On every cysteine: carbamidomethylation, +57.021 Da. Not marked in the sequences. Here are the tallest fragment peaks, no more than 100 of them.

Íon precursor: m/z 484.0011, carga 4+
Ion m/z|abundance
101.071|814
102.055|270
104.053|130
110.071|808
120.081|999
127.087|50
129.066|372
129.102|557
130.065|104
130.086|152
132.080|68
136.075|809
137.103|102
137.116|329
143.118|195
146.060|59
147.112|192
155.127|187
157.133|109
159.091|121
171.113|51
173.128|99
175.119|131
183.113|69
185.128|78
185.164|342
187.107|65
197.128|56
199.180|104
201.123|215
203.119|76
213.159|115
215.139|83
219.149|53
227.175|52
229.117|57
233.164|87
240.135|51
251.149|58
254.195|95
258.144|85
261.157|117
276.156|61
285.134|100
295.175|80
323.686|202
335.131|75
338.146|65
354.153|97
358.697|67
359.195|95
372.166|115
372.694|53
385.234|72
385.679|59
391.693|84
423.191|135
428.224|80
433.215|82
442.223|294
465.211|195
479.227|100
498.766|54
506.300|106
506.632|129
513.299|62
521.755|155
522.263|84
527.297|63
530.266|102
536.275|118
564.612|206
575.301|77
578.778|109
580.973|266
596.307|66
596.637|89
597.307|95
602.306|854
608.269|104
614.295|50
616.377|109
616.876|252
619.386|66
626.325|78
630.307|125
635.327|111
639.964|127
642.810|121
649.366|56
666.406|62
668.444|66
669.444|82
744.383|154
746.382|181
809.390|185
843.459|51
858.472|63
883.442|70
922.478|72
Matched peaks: y1 +K = 147.112; y2 +E = 276.156; y3 +M[Oxidation] = 423.191; y4 +L = 536.275; y5 +L = 649.366; y6 +C = 809.390; y7 +I = 922.478; y8++ +H = 530.266; y10++ +AE = 630.307; y13+++ +REF = 564.612; y14+++ +I = 602.306; b2 +GA = 129.066; b5 +IRE = 527.297; b11++ = 642.810; y1-H2O = 129.102; y1-NH3 = 130.086; y2-H2O = 258.144; y3-CH4SO = 359.195; y7-CH4SO = 858.472; y8-NH3++ = 521.755; a2 = 101.071; int(AEH) = 338.146; Imm-E = 102.055; Imm-M = 104.053; Imm-H = 110.071; Imm-F = 120.081
Best candidate: GAIREFAEHICLLM[Oxidation]EK, 99%
Chemical formula: C84H137N23O25S2
Calculated monoisotopic mass: 1931.9597 Da
Precursor mass error: +8.0 ppm
Matched intensity: 44%
Backbone bonds with an ion: 12 of 15
Protein match: N-acylneuraminate cytidylyltransferase (CMAS, Q8NFW8)
Location: 412-427
Protein's organism: Homo sapiens
Residues the ladder does not order: G1-A2, R4-E5, A7-E8

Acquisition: The sample material stems from Homo sapiens. The sample: material: prostate tissue (FFPE radical prostatectomy); extract: whole cell protein extract, SAX fractionated; method: Super-SILAC spike-in reference, Q Exactive. The proteins were cleaved with trypsin. For these spectra the fragmentation method was HCD.